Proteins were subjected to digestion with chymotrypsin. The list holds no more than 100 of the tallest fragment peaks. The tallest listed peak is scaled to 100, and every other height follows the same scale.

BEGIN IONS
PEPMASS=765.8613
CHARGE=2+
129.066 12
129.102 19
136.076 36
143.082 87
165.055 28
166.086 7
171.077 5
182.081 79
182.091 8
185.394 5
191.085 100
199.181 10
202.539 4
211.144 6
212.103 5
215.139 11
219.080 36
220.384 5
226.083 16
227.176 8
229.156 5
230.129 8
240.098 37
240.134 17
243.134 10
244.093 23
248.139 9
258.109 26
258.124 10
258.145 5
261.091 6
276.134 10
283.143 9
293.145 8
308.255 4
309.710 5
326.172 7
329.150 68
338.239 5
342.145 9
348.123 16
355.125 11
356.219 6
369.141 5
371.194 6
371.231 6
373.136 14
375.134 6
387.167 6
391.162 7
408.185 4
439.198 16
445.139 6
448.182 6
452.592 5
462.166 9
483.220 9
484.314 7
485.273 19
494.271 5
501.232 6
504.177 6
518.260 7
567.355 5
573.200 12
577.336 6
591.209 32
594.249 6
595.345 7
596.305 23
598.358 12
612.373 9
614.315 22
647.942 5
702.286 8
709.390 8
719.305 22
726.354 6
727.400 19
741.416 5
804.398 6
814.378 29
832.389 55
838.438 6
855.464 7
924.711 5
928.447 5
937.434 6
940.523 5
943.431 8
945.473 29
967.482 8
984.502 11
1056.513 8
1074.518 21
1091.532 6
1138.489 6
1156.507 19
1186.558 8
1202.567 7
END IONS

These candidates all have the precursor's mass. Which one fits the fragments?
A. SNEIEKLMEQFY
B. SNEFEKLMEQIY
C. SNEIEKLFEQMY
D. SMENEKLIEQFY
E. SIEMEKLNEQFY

D, sequence SMENEKLIEQFY.

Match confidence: confident
Peak identities:
mz,ion
182.081,y1 +Y
329.150,y2 +F
940.523,y7
219.080,b2 +SM
348.123,b3 +E
462.166,b4 +N
591.209,b5 +E
719.305,b6 +K
832.389,b7 +L
945.473,b8 +I
1074.518,b9 +E
1202.567,b10 +Q
439.198,y3-H2O
445.139,b4-NH3
573.200,b5-H2O
814.378,b7-H2O
408.185,b7-NH3(2+)
928.447,b8-NH3
1056.513,b9-H2O
191.085,a2
804.398,a7
199.181,int(LI-CO)
215.139,int(IE-CO)
226.083,int(EN-H2O)
227.176,int(LI)
240.098,int(EQ-H2O)
240.134,int(EK-H2O)
243.134,int(IE)
244.093,int(EN)
248.139,int(QF-CO)
258.109,int(EQ)
258.145,int(EK)
261.091,int(ME)
276.134,int(QF)
355.125,int(ENE-H2O)
356.219,int(LIE)
371.194,int(IEQ)
371.231,int(EKL)
373.136,int(ENE)
375.134,int(MEN)
484.314,int(EKLI)
485.273,int(NEKL)
501.232,int(ENEK)
504.177,int(MENE)
518.260,int(IEQF)
136.076,Imm-Y